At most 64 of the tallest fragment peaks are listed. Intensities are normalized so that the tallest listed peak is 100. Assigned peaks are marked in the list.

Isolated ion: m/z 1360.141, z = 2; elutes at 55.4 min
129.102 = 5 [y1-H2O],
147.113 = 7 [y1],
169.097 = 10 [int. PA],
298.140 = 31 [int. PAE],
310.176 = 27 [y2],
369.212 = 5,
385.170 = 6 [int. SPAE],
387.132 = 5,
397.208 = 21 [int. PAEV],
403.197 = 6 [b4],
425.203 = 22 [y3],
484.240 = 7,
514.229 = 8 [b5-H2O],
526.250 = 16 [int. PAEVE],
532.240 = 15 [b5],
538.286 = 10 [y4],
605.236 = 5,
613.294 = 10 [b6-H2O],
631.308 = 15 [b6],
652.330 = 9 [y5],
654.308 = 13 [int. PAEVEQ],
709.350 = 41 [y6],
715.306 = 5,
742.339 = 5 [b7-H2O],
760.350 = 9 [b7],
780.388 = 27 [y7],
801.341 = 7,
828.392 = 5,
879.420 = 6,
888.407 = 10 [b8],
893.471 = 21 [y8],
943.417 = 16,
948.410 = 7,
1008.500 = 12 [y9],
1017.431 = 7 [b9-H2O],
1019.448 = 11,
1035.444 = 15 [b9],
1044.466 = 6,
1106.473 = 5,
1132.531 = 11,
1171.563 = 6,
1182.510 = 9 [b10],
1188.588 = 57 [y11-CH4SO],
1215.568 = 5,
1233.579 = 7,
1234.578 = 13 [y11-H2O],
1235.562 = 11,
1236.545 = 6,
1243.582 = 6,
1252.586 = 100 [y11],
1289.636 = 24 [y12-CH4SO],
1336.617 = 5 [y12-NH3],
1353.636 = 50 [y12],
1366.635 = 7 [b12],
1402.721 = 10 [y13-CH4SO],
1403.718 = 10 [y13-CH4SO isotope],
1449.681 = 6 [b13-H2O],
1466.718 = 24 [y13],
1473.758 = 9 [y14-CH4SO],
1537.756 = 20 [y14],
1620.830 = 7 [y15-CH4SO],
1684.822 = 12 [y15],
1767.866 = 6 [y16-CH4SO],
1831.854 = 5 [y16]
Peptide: FSPAEVEQM(+15.99)FALTPM(+15.99)DLAGNIDYK - very high, 99%
Explained intensity: 84%
Backbone bonds with an ion: 19 of 23
Protein match: Myosin regulatory light chain 2, atrial isoform (MYL7, Q01449)
Location: 138-161
Taxon: Homo sapiens
Order taken from the database: F1-A4, P14-M15

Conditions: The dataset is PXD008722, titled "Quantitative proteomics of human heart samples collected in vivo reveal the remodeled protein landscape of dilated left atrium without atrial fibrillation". Organism(s): Homo sapiens. Conditions of this sample: material: right atrium biopsy; clinical group: mitral valve regurgitation; fraction: 8. Protein cleavage by trypsin. Spectra from Q Exactive, fragmentation method HCD.